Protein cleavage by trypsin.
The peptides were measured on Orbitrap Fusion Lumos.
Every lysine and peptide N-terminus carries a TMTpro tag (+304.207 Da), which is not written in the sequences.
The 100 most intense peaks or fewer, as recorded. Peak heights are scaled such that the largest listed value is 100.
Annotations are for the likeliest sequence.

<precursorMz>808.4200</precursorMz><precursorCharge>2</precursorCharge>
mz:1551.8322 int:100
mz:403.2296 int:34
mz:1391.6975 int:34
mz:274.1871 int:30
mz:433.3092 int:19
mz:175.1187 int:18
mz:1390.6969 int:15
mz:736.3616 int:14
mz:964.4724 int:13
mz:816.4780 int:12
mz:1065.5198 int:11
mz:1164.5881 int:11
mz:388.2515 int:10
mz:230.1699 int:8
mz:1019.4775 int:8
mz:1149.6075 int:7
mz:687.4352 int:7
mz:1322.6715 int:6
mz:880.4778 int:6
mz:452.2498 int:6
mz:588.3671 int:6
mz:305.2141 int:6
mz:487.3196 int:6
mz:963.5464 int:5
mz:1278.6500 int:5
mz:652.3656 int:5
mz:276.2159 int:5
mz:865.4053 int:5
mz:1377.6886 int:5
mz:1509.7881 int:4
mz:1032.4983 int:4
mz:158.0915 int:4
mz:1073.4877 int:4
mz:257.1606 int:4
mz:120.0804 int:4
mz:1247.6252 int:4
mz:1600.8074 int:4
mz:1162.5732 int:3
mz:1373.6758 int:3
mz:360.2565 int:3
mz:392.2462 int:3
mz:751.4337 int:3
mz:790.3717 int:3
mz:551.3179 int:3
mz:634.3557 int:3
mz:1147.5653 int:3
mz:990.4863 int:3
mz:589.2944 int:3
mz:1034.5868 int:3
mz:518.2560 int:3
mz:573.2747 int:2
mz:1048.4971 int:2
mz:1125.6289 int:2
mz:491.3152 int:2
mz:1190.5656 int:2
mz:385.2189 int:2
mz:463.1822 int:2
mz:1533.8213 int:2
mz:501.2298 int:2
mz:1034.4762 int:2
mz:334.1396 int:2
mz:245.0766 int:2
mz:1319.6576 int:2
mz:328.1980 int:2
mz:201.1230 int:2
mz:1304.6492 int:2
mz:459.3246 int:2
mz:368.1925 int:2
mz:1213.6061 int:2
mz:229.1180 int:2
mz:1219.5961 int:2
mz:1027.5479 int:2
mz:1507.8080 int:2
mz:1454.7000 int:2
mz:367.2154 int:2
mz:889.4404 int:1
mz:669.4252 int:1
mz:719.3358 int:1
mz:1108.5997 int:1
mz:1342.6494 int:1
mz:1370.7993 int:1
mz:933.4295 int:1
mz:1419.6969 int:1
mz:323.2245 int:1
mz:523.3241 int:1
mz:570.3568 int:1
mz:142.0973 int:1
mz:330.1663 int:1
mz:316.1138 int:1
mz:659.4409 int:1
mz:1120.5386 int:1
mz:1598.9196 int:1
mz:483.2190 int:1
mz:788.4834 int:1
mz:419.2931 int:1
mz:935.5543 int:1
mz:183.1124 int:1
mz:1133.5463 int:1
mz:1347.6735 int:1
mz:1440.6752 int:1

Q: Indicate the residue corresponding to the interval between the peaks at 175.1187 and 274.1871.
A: gap=99.0684; residue=valine (V); residue mass=99.0684

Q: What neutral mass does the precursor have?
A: 1614.825 Da, obtained as 2 × (m/z − 1.00728).

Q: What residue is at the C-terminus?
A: The residue is arginine (R).

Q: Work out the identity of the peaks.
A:
120.0804	imm F
158.0915	y1-NH3
175.1187	y1
257.1606	y2-NH3
274.1871	y2
305.2141	whole tag
316.1138	ADE internal
330.1663	TVE internal
334.1396	FAD internal
385.2189	y3-H2O
403.2296	y3
452.2498	b1
463.1822	EFAD internal
487.3196	b2-CH4SO
501.2298	y4-NH3
518.2560	y4
523.3241	a2
551.3179	b2
588.3671	b3-CH4SO
589.2944	y5
634.3557	b3-H2O
652.3656	b3
687.4352	b4-CH4SO
719.3358	y6-NH3
736.3616	y6
751.4337	b4
816.4780	b5-CH4SO
865.4053	y7
880.4778	b5
963.5464	b6-CH4SO
964.4724	y8
1027.5479	b6
1034.5868	b7-CH4SO
1048.4971	y9-NH3
1065.5198	y9
1147.5653	y10-NH3
1149.6075	b8-CH4SO
1164.5881	y10
1213.6061	b8
1278.6500	b9-CH4SO
1342.6494	b9

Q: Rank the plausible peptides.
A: M[Oxidation]VTVEFADEVR
Estimated confidence: 99%
Competing matches: none

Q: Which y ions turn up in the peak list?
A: y1, y2, y3, y4, y5, y6, y7, y8, y9 and y10.

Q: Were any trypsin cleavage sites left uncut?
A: The peptide contains none.

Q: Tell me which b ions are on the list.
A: b1, b2, b3, b4, b5, b6, b8 and b9.

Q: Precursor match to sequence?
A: The theoretical value, m/z 808.4197, yields a relative error of +0.4 ppm.